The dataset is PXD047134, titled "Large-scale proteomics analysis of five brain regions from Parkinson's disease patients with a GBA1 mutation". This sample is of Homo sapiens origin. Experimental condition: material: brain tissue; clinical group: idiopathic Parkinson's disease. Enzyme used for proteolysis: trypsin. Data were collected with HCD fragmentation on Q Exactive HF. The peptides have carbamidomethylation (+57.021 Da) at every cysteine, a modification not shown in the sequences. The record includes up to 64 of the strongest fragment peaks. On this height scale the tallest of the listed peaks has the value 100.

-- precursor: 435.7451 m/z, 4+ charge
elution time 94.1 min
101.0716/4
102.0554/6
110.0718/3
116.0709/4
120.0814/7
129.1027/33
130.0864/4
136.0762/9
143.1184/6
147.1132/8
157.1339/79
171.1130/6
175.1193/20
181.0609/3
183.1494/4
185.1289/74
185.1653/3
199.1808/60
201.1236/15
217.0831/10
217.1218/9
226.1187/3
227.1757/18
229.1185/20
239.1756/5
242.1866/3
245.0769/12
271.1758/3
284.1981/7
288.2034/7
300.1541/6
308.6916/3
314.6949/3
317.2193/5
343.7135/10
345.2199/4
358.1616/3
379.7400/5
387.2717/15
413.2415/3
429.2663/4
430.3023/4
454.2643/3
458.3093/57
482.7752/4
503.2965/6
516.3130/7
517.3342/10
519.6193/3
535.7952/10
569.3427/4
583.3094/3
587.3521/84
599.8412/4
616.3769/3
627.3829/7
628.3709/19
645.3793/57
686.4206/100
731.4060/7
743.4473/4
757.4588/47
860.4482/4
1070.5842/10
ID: ALDEIKPLEDLNNKK (high)
Molecular formula: C76H130N20O26 | Precursor error: +2.7 ppm | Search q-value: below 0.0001 | Protein match: Sodium channel protein type 2 subunit alpha (SCN2A, Q99250) | Protein positions: 1035-1049 | Organism: Homo sapiens | Order not shown by the fragments: A1-L2, E4-I5, P7-L8, N12-K14
Peaks accounted for:
| m/z | ion |
|---|---|
| 102.0554 | immonium E |
| 129.1027 | y1-H2O |
| 130.0864 | y1-NH3 |
| 147.1132 | y1 |
| 157.1339 | a2 |
| 185.1289 | b2 |
| 300.1541 | b3 |
| 308.6916 | y5++ |
| 358.1616 | internal-LDE |
| 503.2965 | y4 |
| 535.7952 | y9++ |
| 599.8412 | y10++ |
| 616.3769 | y5 |
| 731.4060 | y6 |
| 860.4482 | y7 |
| 1070.5842 | y9 |